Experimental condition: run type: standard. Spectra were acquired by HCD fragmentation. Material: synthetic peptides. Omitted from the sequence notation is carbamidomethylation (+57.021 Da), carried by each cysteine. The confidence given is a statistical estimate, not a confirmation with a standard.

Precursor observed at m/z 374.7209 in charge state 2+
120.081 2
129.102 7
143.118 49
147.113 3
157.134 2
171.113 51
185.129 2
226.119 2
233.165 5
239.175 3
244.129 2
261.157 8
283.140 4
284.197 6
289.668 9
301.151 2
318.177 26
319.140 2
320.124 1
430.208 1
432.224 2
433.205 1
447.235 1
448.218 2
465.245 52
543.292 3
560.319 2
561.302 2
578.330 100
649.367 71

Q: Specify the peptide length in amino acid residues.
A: It has 7 residues.

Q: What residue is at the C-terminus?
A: The residue is lysine (K).

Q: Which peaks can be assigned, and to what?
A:
y1+ +K 147.11
y2+ +N 261.16
y3+ +G 318.18
y4+ +F 465.25
y5+ +L 578.33
y5++ 289.67
y6+ +A 649.37
b2+ +VA 171.11
b3+ +L 284.20
y1-H2O+ 129.10
y2-NH3+ 244.13
y3-NH3+ 301.15
y4-H2O+ 447.24
y4-NH3+ 448.22
y5-NH3+ 561.30
a2+ 143.12
internal AL-CO 157.13
internal AL 185.13
internal FGN 319.14
internal LFGN 432.22
imm(F) 120.08

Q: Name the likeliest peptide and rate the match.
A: VALFGNK (0.99)

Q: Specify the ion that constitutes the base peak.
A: For m/z 578.330, the assignment is y5+: the last 5 residues (LFGNK), charge 1+.

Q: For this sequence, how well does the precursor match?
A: Theory gives m/z 374.7212; the error is then -0.9 ppm.